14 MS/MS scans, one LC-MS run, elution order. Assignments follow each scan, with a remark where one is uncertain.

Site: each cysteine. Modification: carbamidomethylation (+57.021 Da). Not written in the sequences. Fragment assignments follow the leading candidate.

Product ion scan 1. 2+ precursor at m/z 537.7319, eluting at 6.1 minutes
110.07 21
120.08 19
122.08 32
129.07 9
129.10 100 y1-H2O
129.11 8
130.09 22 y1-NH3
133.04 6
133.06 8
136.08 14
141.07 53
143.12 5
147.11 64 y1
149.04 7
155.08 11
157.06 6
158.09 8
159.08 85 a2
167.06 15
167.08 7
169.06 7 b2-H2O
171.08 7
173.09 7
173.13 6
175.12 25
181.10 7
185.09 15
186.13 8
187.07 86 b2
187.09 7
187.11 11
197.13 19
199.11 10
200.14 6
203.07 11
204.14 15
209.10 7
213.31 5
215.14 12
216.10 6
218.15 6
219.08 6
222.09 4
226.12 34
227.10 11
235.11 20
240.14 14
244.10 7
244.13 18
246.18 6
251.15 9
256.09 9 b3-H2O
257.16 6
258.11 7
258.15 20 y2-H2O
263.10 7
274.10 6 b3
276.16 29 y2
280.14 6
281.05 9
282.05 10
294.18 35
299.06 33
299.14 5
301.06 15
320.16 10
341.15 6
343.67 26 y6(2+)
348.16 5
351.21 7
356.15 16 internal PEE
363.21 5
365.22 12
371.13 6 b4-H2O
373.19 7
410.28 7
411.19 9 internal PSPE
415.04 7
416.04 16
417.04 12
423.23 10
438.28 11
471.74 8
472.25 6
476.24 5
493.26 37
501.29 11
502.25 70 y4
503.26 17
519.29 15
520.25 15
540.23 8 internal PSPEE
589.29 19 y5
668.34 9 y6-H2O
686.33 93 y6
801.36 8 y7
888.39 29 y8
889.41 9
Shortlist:
- GESDPSPEEK [confident, 99%]

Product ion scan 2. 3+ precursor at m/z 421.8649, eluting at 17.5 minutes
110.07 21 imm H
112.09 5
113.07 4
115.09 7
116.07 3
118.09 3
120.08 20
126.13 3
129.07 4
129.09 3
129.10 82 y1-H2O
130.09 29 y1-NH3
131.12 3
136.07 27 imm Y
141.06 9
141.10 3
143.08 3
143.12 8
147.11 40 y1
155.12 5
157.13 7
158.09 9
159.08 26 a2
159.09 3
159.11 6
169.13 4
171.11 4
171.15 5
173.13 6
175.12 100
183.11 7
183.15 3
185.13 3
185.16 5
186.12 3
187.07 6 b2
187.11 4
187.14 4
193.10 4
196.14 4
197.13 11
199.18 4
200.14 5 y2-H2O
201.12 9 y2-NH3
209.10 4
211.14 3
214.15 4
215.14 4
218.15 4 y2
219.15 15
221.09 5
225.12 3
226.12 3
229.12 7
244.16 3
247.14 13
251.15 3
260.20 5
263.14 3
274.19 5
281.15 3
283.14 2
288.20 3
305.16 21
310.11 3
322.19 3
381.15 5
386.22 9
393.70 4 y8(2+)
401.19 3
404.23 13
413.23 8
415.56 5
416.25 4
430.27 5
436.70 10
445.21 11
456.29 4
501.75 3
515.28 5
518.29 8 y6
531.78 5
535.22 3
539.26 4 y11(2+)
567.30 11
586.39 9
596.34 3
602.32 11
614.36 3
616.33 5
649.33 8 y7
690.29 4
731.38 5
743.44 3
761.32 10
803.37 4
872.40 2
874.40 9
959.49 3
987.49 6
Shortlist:
- DAGYAHMGVGSAK [confident, 99%]

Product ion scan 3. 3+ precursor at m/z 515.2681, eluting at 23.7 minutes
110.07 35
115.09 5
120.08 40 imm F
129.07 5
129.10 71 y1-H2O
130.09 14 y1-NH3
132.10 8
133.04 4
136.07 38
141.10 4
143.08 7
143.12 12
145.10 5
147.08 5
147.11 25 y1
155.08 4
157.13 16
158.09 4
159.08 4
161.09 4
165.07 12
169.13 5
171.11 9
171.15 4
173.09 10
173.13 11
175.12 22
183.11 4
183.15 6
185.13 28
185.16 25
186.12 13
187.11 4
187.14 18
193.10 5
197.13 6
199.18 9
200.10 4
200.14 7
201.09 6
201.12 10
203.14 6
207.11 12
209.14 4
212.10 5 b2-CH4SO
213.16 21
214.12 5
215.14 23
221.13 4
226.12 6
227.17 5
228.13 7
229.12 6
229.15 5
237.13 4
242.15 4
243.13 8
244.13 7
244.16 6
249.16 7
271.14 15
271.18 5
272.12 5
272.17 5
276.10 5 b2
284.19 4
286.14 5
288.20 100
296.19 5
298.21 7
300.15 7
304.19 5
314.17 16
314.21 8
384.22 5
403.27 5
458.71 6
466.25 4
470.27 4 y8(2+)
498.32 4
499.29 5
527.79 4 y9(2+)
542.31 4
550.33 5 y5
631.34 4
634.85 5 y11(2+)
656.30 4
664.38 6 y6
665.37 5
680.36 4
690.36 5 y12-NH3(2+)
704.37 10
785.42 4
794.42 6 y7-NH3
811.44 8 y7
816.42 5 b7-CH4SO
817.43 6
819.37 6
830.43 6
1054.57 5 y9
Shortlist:
- M(ox)QTIDKFNFAGKK [fairly confident, 90%]

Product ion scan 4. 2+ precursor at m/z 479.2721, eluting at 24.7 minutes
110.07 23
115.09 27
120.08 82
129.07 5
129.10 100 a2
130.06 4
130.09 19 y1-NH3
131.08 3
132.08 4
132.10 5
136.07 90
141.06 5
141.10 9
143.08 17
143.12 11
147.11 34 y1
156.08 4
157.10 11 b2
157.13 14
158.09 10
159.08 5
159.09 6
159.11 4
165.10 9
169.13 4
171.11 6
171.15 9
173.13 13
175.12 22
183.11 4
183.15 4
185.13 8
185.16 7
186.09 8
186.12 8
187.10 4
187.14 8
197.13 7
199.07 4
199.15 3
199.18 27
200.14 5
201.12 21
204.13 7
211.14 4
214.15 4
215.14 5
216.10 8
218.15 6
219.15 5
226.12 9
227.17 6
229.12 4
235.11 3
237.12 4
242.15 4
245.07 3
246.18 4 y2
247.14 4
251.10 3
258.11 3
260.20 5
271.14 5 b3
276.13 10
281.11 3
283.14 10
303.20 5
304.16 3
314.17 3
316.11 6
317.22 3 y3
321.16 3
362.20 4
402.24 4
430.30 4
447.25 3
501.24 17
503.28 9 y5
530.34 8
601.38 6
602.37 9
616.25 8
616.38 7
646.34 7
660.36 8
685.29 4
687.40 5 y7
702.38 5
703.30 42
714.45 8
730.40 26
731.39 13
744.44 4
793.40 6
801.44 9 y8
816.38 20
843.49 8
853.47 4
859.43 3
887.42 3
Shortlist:
- GVNALADAVK [confident, 98%]
Further peaks fit a co-eluting peptide: AALSDYYR (2+), giving 143.08 is b2 | 175.12 is y1 | 501.24 is y3 | 703.30 is y5 | 816.38 is y6 | 887.42 is y7

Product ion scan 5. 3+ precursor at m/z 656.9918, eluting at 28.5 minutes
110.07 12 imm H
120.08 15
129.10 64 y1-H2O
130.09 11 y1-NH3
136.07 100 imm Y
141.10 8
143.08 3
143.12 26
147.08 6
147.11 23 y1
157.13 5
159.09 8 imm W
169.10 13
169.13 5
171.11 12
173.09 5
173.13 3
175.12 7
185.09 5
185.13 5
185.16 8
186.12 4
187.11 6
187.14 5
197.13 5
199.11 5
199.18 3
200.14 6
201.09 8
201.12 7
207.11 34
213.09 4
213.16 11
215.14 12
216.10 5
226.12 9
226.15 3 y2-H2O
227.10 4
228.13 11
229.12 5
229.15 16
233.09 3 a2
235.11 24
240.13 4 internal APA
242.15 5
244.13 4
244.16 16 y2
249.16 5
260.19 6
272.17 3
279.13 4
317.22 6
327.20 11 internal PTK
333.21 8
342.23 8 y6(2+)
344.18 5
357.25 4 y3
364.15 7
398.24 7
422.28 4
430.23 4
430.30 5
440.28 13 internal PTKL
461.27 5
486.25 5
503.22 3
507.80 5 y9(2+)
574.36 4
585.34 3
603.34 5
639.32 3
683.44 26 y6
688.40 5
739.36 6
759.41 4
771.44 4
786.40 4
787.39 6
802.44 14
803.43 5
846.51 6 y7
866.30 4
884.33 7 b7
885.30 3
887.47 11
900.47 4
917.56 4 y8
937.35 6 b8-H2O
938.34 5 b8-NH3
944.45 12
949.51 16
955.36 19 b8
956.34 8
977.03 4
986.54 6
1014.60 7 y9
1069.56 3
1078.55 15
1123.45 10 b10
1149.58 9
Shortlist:
- EMWHGENAPAYPTKLPK [confident, 99%]

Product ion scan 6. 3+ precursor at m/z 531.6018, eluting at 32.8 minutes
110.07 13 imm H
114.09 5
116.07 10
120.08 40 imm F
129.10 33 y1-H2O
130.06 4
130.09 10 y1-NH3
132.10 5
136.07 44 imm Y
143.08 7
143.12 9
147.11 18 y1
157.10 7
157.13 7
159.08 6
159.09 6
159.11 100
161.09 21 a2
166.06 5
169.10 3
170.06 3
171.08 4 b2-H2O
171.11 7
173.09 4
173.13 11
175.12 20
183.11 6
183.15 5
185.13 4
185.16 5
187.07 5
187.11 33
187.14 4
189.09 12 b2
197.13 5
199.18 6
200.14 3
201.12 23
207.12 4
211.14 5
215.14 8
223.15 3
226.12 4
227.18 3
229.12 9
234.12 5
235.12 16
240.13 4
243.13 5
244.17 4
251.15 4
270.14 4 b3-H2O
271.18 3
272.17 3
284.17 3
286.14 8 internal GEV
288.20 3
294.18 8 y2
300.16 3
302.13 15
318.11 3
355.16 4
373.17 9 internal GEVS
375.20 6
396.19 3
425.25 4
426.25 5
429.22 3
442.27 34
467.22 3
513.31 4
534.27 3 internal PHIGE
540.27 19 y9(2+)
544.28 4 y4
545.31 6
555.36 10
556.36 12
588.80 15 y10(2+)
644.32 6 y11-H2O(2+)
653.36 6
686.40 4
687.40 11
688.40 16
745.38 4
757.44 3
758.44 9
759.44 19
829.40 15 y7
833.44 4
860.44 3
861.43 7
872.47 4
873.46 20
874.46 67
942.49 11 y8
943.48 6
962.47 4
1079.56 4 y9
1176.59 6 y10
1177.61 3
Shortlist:
- TSVEPHIGEVSYFK [confident, 99%]

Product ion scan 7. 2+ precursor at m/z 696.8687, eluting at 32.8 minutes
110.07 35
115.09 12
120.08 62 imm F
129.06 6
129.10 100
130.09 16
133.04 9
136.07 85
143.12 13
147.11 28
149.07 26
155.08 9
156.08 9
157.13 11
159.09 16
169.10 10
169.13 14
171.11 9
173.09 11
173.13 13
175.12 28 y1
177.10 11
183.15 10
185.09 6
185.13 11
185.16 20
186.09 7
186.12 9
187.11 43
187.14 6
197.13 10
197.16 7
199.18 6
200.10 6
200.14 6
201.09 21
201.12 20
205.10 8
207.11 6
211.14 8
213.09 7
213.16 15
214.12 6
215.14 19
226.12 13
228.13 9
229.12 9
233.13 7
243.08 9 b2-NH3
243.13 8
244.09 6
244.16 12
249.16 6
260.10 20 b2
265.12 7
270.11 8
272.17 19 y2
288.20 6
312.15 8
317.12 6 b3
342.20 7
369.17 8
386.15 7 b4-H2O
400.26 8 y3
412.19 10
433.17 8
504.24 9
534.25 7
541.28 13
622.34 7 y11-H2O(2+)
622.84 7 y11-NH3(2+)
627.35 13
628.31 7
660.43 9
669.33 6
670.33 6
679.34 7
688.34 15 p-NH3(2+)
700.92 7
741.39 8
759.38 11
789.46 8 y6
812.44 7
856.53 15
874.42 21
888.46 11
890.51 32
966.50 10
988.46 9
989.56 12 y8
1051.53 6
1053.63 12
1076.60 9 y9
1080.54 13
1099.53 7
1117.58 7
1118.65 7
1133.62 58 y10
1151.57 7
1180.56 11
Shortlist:
- MQGSVTEFLKPR [confident, 99%]

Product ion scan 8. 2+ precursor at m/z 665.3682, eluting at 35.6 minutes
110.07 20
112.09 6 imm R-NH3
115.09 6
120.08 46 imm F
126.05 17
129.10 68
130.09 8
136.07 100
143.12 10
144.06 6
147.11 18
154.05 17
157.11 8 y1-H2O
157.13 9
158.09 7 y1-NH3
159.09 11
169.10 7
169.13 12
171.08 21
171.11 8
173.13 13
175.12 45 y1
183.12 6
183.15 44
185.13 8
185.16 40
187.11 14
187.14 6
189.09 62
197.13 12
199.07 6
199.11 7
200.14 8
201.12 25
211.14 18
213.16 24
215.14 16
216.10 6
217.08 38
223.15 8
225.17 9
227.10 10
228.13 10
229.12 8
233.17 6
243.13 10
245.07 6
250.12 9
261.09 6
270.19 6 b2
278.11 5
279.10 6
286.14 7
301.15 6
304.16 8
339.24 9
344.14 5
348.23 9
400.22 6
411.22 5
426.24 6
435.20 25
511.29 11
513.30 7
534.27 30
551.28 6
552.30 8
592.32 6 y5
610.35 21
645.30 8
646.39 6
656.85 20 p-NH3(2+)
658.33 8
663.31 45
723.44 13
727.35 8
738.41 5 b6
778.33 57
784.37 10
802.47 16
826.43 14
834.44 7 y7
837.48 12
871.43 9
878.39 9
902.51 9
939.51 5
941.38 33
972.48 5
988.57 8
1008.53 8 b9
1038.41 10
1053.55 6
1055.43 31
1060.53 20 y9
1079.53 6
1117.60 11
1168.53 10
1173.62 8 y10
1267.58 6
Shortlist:
- RLPELEGVNFR [fairly confident, 90%]

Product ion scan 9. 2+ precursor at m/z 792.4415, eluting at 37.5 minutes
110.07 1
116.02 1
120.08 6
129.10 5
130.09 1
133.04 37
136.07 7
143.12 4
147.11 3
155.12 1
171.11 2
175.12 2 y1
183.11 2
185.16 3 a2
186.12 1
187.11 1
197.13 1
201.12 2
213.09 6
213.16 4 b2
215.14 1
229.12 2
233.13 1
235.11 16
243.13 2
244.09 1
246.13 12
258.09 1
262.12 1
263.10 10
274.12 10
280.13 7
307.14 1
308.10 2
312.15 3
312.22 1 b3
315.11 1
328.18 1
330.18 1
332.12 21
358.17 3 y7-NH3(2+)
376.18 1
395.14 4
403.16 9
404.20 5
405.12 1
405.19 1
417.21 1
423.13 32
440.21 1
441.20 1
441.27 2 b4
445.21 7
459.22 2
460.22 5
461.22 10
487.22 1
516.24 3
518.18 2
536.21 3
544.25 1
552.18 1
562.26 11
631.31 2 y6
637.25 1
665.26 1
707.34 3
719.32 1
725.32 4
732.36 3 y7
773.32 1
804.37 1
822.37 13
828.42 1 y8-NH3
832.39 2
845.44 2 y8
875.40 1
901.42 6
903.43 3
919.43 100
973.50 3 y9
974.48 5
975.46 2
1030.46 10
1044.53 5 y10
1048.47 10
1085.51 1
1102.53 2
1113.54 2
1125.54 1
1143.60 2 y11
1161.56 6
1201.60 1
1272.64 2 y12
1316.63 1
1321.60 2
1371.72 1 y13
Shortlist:
- LVVEVAQLTGDNVAR [fairly confident, 90%]

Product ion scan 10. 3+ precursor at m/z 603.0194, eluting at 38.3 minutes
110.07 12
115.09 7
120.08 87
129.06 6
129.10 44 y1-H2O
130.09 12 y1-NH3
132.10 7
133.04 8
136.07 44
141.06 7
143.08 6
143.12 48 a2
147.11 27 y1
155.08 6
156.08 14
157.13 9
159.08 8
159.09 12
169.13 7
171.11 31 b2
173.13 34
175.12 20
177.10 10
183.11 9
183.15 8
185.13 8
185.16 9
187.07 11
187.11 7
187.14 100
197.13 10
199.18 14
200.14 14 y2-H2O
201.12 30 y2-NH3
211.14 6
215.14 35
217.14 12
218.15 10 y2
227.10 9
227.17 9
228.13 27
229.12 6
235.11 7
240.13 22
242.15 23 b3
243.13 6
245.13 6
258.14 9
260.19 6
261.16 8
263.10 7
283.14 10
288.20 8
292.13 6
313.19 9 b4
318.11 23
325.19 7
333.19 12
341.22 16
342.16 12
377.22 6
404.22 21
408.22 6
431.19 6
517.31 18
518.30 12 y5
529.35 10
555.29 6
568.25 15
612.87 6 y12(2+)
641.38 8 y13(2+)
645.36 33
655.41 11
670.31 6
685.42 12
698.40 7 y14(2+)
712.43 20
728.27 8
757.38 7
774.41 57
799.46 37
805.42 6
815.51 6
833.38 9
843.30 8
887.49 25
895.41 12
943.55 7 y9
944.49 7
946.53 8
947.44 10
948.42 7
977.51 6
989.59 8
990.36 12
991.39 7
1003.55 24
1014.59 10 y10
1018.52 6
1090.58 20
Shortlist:
- AVAAVNGPIAQALIGKDAK [tentative, 50%]
- AVAAVNGPIAQAILGKDAK [tentative, 50%]

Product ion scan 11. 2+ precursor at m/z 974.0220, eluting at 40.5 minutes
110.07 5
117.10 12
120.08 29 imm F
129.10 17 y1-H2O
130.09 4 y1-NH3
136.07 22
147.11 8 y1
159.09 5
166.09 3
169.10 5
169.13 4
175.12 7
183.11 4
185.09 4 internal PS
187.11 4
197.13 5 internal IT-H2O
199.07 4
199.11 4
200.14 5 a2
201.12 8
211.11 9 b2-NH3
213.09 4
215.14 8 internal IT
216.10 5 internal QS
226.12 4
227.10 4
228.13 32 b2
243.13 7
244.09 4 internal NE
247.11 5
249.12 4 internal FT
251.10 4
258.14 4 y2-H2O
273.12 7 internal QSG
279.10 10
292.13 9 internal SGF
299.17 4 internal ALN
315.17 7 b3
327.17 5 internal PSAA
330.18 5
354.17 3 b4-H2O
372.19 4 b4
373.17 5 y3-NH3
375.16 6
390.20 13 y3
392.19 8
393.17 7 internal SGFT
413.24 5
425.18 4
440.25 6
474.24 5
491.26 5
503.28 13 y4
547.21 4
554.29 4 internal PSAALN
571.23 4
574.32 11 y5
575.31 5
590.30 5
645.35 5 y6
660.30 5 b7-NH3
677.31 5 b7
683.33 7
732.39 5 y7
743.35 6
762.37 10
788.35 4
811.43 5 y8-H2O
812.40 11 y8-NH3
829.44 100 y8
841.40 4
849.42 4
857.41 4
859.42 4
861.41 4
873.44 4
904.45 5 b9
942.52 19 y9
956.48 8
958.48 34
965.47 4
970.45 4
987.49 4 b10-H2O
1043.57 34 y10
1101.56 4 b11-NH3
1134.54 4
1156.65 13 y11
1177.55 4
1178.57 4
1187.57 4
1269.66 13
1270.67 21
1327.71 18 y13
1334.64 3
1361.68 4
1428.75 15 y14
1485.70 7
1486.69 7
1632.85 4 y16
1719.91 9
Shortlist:
- VQSGFTGNITLPSAALNEK [fairly confident, 90%]

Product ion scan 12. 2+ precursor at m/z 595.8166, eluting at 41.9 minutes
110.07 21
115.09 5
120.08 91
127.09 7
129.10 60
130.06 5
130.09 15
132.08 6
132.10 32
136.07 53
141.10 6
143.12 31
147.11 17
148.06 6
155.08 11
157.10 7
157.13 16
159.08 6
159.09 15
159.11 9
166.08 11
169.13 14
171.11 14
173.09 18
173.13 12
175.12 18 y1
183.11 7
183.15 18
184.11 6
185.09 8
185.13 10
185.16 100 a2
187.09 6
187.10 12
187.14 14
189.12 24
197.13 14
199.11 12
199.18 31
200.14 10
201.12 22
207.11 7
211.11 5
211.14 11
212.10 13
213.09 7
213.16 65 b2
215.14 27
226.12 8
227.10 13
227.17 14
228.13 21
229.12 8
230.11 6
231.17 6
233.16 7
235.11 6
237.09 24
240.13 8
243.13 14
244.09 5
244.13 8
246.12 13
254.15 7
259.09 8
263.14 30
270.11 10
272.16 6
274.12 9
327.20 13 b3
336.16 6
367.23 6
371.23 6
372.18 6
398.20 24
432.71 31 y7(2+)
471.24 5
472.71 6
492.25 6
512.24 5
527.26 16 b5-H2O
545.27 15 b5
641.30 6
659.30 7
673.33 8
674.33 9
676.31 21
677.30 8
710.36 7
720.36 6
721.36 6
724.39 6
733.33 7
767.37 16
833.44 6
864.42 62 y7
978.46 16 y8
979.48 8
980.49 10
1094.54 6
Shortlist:
- VLNM(ox)AEIQTR [fairly confident, 90%]

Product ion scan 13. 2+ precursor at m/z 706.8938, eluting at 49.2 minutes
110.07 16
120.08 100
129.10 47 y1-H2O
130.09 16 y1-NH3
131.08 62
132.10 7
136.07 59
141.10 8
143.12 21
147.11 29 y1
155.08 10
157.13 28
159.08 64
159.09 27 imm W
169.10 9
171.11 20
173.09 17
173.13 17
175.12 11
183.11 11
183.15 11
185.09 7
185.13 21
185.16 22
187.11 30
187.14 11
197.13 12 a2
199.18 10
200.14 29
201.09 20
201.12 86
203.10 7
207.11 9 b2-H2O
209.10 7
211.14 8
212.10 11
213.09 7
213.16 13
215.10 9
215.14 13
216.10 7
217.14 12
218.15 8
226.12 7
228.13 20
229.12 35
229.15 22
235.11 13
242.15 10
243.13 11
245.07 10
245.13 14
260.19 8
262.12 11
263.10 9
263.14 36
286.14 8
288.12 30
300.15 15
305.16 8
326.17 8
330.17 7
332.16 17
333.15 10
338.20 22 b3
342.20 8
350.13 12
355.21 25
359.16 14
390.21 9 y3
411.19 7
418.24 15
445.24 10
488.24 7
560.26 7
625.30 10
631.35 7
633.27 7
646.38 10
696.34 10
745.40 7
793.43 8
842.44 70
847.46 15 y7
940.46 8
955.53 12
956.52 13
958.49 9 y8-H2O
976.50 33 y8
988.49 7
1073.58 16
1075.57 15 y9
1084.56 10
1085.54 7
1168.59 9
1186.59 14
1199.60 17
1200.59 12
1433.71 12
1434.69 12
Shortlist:
- (pyro)-QILVEESLKGWK [fairly confident, 90%]

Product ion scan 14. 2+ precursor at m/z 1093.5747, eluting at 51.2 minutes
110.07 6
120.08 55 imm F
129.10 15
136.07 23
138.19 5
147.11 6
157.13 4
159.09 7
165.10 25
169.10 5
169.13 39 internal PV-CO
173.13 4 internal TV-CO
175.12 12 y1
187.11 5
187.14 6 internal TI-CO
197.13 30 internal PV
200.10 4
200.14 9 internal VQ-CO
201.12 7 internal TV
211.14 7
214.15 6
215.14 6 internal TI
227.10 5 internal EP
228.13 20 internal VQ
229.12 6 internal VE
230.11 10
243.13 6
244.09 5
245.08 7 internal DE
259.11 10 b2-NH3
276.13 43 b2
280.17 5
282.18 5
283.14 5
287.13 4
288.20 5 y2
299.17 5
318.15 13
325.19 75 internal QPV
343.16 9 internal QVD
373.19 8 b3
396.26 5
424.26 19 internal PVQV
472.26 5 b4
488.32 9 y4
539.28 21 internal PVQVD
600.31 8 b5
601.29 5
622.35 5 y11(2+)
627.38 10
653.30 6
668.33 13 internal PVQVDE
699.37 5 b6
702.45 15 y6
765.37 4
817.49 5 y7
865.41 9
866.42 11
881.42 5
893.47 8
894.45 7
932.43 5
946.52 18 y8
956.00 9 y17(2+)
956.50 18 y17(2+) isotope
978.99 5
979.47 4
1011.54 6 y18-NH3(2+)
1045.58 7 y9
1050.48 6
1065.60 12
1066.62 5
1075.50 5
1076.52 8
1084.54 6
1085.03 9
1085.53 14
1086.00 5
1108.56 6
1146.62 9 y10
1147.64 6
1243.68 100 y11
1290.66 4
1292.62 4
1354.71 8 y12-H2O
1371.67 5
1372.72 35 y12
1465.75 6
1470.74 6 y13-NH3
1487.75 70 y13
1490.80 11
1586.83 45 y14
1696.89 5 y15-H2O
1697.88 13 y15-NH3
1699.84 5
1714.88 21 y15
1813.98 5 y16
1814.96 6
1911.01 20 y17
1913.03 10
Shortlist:
- FQPVQVDEPTVEDTISILR [confident, 99%]

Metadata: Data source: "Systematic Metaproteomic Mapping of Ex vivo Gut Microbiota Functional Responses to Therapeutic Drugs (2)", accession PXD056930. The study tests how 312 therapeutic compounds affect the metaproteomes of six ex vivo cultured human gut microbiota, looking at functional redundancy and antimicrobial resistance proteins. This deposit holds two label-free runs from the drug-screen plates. Experimental condition: organism: human gut metagenome; material: feces (ex vivo cultured gut microbiota). For digestion, trypsin was used. Recorded with HCD fragmentation (instrument: Orbitrap Exploris 480).